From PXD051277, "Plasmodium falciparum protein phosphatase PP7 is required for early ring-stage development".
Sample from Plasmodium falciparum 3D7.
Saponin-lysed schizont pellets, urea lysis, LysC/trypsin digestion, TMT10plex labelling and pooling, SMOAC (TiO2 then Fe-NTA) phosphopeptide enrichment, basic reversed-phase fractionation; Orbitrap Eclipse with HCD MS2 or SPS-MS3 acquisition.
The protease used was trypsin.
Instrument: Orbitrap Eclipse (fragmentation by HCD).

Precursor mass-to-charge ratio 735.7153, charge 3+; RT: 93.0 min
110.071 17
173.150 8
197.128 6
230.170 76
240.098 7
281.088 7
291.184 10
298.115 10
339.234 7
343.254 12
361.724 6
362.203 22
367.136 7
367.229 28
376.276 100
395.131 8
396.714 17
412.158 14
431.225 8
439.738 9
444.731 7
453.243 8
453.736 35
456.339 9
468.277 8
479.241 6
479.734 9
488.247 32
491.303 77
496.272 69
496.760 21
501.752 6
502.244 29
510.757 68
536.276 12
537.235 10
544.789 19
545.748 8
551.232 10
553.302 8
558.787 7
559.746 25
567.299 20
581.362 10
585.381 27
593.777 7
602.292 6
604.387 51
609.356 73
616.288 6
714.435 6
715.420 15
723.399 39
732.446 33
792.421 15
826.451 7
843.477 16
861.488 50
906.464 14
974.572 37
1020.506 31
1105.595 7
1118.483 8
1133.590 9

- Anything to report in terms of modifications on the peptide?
  Yes. Modification list: a TMT 6/10/11-plex tag on the N-terminus, phosphorylation on S5 and a TMT 6/10/11-plex tag on K14.

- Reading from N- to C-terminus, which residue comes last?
  Lysine (K).

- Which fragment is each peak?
  110.071 -> Imm-H; 230.170 -> whole tag; 339.234 -> a1; 362.203 -> b4++; 367.229 -> b1; 376.276 -> y1; 395.131 -> int INS[+79.9663]; 396.714 -> b5-H3PO4++; 453.736 -> b6-H3PO4++; 468.277 -> a2; 491.303 -> y2; 496.272 -> b2; 510.757 -> b7-H3PO4++; 551.232 -> b7-NH3++; 559.746 -> b7++; 567.299 -> b8-H3PO4++; 581.362 -> a3; 604.387 -> y3; 609.356 -> b3; 616.288 -> b8++; 714.435 -> y4-H2O; 715.420 -> y4-NH3; 723.399 -> b4; 732.446 -> y4; 792.421 -> b5-H3PO4; 843.477 -> y5-H2O; 861.488 -> y5; 906.464 -> b6-H3PO4; 974.572 -> y6; 1020.506 -> b7-H3PO4; 1118.483 -> b7; 1133.590 -> b8-H3PO4

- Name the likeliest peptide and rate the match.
  [+229.1629]-HEINS[+79.9663]NNIIEQLDK[+229.1629] (99%)

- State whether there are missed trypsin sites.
  None present.

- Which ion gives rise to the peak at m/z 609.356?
  Ion b3 is the peak at m/z 609.356: the first 3 residues (HEI), charge 1+.

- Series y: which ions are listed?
  y1, y2, y3, y4, y5 and y6.